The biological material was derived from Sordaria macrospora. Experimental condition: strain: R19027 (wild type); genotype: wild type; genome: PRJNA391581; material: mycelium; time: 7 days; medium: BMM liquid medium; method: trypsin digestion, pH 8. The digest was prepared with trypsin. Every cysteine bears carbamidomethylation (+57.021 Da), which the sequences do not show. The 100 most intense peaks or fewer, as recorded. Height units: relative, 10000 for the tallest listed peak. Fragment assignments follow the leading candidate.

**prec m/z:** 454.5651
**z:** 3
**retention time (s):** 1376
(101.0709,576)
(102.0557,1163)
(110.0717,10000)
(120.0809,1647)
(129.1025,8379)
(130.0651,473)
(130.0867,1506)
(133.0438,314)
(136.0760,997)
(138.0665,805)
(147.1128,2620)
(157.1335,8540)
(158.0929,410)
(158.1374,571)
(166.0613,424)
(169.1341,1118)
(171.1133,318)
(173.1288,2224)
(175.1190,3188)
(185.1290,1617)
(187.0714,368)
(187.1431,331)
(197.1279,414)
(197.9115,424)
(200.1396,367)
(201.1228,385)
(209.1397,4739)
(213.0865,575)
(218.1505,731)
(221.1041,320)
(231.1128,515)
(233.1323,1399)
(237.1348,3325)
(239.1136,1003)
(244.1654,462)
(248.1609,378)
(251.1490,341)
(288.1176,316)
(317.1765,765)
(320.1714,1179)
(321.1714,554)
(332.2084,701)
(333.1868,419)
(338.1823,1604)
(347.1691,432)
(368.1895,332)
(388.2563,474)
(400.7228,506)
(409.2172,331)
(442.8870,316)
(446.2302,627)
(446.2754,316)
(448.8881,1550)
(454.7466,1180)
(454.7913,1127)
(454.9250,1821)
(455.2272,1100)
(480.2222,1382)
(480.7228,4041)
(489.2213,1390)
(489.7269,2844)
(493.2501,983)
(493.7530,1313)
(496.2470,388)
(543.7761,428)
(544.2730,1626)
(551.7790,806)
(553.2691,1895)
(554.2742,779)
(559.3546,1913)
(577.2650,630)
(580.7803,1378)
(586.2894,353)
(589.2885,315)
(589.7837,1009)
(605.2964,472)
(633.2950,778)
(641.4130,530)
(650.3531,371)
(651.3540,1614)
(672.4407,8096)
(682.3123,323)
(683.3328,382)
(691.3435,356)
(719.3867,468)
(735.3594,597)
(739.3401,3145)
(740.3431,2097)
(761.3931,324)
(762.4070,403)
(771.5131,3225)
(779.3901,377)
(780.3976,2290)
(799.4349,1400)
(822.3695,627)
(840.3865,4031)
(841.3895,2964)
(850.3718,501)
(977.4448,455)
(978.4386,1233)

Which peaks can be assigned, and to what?
y1 175.1190
y3 409.2172
y4 496.2470
y5 553.2691
y6 682.3123
y7 739.3401
y8 840.3865
y9 977.4448
y9^2 489.2213
y11^2 589.2885
b2 185.1290
y1-17 158.0929
y8-18 822.3695
y9-18^2 480.2222
y11-17^2 580.7803
a2 157.1335
a3 244.1654
precursor-17^3 448.8881
int. TGE 288.1176
int. SIH-18 320.1714
int. SIH 338.1823
Imm-E 102.0557
Imm-H 110.0717
Imm-F 120.0809
a2 isotope 158.1374
int. SIH-18 isotope 321.1714
y5 isotope 554.2742
y7 isotope 740.3431
y8 isotope 841.3895

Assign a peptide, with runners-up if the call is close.
* ALSIHTGEGSSFR, very strong, 99%
Looks chimeric with: HVLILASR [z=2] - b2 237.1348, y3 333.1868, y4 446.2754, y5 559.3546, y6 672.4407, y7 771.5131